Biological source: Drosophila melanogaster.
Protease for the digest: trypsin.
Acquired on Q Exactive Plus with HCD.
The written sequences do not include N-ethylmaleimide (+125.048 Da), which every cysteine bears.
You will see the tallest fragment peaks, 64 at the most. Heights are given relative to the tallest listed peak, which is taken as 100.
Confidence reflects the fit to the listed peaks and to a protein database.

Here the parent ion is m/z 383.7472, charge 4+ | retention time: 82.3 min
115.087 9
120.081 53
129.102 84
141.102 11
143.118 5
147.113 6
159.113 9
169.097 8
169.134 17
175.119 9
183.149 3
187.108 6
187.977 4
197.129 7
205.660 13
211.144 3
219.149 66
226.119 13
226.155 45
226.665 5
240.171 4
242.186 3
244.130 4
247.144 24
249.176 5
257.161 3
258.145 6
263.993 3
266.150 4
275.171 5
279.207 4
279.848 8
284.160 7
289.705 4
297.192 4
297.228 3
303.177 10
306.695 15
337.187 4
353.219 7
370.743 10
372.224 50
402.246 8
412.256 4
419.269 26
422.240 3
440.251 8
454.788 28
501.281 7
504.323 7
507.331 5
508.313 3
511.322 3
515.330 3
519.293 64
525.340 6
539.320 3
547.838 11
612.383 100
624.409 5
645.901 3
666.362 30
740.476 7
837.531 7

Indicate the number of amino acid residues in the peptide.
It contains 14 residues.

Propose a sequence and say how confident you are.
IKPVSVAPKPLVQR (confident)

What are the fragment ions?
[(175.12, "y1"), (303.18, "y2"), (402.25, "y3"), (515.33, "y4"), (612.38, "y5"), (306.70, "y5++"), (740.48, "y6"), (370.74, "y6++"), (837.53, "y7"), (419.27, "y7++"), (279.85, "y7+++"), (454.79, "y8++"), (504.32, "y9++"), (547.84, "y10++"), (645.90, "y12++"), (242.19, "b2"), (525.34, "b5"), (624.41, "b6"), (539.32, "y10-NH3++"), (211.14, "b4-NH3++"), (507.33, "b5-H2O"), (508.31, "b5-NH3"), (258.15, "int(SVA)"), (266.15, "int(PVS-H2O)"), (284.16, "int(PVS)"), (297.19, "int(APK)"), (412.26, "int(KPVS)")]